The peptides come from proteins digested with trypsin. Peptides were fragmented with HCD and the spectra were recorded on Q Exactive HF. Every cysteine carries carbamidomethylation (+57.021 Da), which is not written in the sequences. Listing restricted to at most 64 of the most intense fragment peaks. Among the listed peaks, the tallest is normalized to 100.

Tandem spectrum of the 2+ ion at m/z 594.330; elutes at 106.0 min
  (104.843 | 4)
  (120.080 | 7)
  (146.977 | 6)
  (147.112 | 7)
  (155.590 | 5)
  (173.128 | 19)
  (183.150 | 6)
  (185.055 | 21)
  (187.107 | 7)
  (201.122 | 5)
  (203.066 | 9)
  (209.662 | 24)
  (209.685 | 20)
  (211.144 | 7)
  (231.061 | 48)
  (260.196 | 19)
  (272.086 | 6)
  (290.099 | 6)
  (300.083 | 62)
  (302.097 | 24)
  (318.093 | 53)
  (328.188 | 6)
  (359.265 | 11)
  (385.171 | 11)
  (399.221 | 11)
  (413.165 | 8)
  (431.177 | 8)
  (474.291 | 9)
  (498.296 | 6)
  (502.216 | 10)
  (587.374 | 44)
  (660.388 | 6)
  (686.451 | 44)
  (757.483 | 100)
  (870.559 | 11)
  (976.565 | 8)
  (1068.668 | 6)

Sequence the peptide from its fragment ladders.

Neutral precursor mass: 1186.645 Da, from m/z 594.330 at charge 2+.

The y ladder begins at 19.018 (water plus a proton) and is read from the C-terminus:
y1 147.112: +128.094 = K
y2 260.196: +113.084 = L/I
y3 359.265: +99.069 = V
y4 474.291: +115.026 = D
y5 587.374: +113.083 = L/I
y6 686.451: +99.077 = V
y7 757.483: +71.032 = A
y8 870.559: +113.076 = L/I
Difference between MH+ and the last y ion: 317.09 = a stretch of undetermined residues

The b ions, taken from the N-terminus, build up from a proton (1.007):
b2 231.061: +230.054 = possibly D + D
b3 318.093: +87.032 = S
b4 431.177: +113.084 = L/I
b5 502.216: +71.039 = A

These singly charged ions give only part of the sequence: <gap 230.054>SLAVLDVLK. Any L could be I.

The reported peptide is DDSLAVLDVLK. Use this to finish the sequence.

- DD: calculated 230.054, observed 230.054
Peptide mass: 1186.645 Da (calculated).

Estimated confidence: high
Ion assignments: 147.112 (y1) | 173.128 (SL-CO internal) | 201.122 (SL internal) | 203.066 (a2) | 231.061 (b2) | 260.196 (y2) | 290.099 (a3) | 300.083 (b3-H2O) | 318.093 (b3) | 328.188 (VLD internal) | 359.265 (y3) | 399.221 (AVLD internal) | 413.165 (b4-H2O) | 431.177 (b4) | 474.291 (y4) | 502.216 (b5) | 587.374 (y5) | 686.451 (y6) | 757.483 (y7) | 870.559 (y8)